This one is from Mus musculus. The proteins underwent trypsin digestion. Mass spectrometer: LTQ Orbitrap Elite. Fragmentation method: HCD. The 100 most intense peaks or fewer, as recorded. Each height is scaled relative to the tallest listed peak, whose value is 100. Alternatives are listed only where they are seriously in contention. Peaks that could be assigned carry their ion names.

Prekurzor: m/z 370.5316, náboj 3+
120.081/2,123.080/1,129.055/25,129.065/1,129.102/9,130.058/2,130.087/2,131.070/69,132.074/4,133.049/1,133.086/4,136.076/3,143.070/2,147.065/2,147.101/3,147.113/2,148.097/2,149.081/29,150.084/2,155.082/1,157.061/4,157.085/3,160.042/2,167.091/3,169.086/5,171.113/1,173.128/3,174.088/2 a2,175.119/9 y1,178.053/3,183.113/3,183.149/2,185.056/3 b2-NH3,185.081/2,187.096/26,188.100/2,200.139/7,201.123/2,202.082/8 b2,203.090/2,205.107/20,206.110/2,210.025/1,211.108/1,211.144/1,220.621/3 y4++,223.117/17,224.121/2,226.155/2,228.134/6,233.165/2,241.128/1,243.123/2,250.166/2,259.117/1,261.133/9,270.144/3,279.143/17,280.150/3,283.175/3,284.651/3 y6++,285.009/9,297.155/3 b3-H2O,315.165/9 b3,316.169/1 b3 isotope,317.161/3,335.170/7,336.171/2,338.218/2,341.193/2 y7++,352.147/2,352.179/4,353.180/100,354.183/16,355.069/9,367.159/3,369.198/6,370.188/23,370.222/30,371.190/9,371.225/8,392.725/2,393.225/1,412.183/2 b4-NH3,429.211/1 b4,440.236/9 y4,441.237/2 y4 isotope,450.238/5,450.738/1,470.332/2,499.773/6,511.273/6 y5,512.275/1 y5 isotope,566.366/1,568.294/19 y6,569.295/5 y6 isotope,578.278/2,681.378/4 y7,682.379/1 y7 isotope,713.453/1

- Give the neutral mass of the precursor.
  The m/z less the proton mass (1.00728), all multiplied by 3, is 1108.573 Da.

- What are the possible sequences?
  #1 SNLNIGAAGHR - 0.99

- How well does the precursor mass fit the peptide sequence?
  The mass error is -0.7 ppm, as the calculated m/z is 370.5319.